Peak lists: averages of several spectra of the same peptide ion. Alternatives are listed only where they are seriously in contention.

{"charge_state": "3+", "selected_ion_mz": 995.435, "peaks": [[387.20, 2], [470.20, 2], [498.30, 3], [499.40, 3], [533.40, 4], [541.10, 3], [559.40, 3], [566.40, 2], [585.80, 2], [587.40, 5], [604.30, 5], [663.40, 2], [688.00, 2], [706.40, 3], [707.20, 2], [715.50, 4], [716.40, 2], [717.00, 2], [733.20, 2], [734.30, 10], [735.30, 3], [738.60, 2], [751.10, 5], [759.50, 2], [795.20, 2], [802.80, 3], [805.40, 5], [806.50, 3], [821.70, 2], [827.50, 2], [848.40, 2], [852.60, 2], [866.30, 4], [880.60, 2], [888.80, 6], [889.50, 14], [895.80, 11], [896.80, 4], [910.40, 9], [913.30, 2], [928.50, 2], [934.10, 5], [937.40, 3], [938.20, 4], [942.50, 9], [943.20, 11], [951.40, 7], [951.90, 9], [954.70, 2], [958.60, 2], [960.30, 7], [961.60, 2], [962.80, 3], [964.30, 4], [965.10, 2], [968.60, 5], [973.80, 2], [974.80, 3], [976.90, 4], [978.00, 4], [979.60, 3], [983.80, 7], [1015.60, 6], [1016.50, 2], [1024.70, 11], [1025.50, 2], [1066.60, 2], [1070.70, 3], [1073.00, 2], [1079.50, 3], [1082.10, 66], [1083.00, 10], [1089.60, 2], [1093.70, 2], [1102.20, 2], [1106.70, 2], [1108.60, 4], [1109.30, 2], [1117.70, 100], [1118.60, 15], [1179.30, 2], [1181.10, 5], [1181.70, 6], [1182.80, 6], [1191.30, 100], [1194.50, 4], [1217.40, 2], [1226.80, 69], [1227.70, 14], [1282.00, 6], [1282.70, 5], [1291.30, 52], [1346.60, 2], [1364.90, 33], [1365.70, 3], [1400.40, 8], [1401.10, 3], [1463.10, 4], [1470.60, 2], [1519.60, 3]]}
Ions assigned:
| m/z | ion |
|---|---|
| 499.40 | y4 |
| 715.50 | y6 |
| 1346.60 | y11 |
| 802.80 | y13²⁺ |
| 895.80 | y15²⁺ |
| 1024.70 | y17²⁺ |
| 1082.10 | y18²⁺ |
| 1117.70 | y19²⁺ |
| 1191.30 | y20²⁺ |
| 1226.80 | y21²⁺ |
| 1291.30 | y22²⁺ |
| 1364.90 | y23²⁺ |
| 910.40 | y23³⁺ |
| 1400.40 | y24²⁺ |
| 604.30 | b6 |
| 937.40 | b9 |
| 1194.50 | b11 |
| 942.50 | y8-NH3 |
| 387.20 | b4-NH3 |
| 734.30 | b7-NH3 |
| 805.40 | b8-NH3 |
| 735.30 | b7-NH3 M+1 |
| 806.50 | b8-NH3 M+1 |
Candidates:
  ANAFEAFADEQSVEEEEEEDSEKPVR	0.99
Modifications: none
Molecular formula: C125H186N32O53
Theoretical neutral mass: 2983.2843 Da
Backbone bonds with an ion: 13 of 25
From protein: Uncharacterized ABC transporter ATP-binding protein C825.01 (SPCC825.01, Q9USH9)
Species: Schizosaccharomyces pombe
Residues the ladder does not order: A1-N2, E10-Q11, S12-V13, E16-D20, S21-E22, K23-R26

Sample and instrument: Material from Schizosaccharomyces pombe was analysed. Tandem mass spectra were obtained by CID. Fragment m/z values are accurate only to about 0.5.